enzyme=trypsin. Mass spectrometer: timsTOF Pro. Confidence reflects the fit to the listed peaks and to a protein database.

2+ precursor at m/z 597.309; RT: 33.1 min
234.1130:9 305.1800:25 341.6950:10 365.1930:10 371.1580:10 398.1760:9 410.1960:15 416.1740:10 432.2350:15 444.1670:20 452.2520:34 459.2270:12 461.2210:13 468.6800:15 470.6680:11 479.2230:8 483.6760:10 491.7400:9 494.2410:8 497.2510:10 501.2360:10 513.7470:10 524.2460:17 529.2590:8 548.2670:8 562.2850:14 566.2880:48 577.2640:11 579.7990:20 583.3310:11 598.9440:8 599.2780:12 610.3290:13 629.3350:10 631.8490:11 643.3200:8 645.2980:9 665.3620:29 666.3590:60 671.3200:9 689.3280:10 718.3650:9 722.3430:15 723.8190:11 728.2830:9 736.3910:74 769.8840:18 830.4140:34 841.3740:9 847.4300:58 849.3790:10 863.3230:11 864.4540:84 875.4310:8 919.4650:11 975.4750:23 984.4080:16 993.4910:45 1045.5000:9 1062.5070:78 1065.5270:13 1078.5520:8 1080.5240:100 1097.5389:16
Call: ISEQAVNFTGK
Assignment confidence: very strong, 99%
PTMs: none; Molecular formula: C52H84N14O18; Cleavages seen: 8 of 10
Marked peaks: 305.1800 (y3), 416.1740 (internal SEQA), 452.2520 (y4), 497.2510 (y9^2), 529.2590 (b5), 566.2880 (y5), 665.3620 (y6), 736.3910 (y7), 847.4300 (y8-NH3), 864.4540 (y8), 975.4750 (y9-H2O), 993.4910 (y9), 1062.5070 (y10-H2O), 1080.5240 (y10)